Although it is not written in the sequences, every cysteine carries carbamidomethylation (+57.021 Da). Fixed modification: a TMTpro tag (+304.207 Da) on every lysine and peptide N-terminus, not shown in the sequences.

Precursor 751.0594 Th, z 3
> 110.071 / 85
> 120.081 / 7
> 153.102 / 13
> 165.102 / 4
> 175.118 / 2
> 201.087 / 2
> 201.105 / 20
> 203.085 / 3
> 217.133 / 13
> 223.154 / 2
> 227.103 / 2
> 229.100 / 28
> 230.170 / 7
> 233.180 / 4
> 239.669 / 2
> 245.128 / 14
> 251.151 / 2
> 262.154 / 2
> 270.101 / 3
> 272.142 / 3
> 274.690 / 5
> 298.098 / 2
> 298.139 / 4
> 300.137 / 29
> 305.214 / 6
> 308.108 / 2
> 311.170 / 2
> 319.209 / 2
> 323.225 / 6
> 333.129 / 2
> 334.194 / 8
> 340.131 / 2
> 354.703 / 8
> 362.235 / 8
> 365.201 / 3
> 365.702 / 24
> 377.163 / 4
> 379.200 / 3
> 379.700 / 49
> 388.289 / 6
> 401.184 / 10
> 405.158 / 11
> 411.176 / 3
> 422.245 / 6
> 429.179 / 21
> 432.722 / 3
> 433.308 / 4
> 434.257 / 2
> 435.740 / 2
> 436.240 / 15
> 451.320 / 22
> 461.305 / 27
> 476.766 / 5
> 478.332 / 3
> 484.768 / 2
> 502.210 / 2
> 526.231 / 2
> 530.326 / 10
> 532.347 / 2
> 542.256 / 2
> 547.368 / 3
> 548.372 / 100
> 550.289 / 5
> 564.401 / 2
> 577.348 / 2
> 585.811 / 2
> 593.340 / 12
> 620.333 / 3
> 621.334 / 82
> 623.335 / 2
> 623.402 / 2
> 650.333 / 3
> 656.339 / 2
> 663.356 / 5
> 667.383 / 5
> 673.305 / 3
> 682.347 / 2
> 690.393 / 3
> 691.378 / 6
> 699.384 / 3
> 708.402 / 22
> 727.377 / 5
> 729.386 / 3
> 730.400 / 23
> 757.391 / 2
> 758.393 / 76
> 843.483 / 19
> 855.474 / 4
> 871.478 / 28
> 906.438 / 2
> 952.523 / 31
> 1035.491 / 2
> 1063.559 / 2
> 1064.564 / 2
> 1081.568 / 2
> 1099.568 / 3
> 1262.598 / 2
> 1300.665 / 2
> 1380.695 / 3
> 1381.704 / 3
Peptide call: GVCHIPMAEPFCPK (confident)
Elemental formula: C88[13C]14H161N21[15N]4O25S3
Matched intensity: 82%
Bond coverage: 13 of 13
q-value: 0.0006
From protein: S-methyl-5'-thioadenosine phosphorylase (MTAP, Q13126)
Protein positions: 134-147
Taxon: Homo sapiens
Precursor neutral mass: 2250.156 Da
Residues whose order the peaks leave open: none
Fragment assignments:
ion	m/z
y1	451.320
y2	548.372
y2++	274.690
y3	708.402
y3++	354.703
y4	855.474
y5	952.523
y5++	476.766
y6	1081.568
y9	1380.695
b1	362.235
b2	461.305
b3	621.334
b4	758.393
b4++	379.700
b5	871.478
b5++	436.240
b6++	484.768
b7	1099.568
b7++	550.289
b8++	585.811
b9++	650.333
y3-H2O	690.393
y3-NH3	691.378
y6-H2O	1063.559
a2	433.308
a3	593.340
a4	730.400
a5	843.483
internal AE	201.087
internal PM-CO	201.105
internal MA	203.085
internal PF-CO	217.133
internal HI-CO	223.154
internal EP	227.103
internal PM	229.100
internal PF	245.128
internal HI	251.151
internal CH-CO	270.101
internal CH	298.098
internal AEP	298.139
internal PMA	300.137
internal FC	308.108
internal PFC	405.158
internal PMAE	429.179
internal PFCP	502.210
internal PMAEP	526.231
internal PMAEPF	673.305
imm H	110.071
imm F	120.081
tag ion	305.214
y9 iso1	1381.704

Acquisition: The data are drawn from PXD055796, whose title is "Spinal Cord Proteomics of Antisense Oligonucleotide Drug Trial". Organism: Homo sapiens. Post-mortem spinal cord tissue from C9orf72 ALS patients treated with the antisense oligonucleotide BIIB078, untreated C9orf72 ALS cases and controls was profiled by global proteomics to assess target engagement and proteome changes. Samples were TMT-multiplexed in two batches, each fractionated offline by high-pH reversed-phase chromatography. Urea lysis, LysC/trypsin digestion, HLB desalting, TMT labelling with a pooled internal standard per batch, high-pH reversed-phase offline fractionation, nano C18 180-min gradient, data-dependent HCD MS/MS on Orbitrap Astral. Recorded for this sample: run type: fraction series; material: spinal cord tissue; extract: high-pH reversed-phase peptide fraction; fraction: 06. Digest: trypsin. MS instrument: Orbitrap Astral | fragmentation: HCD.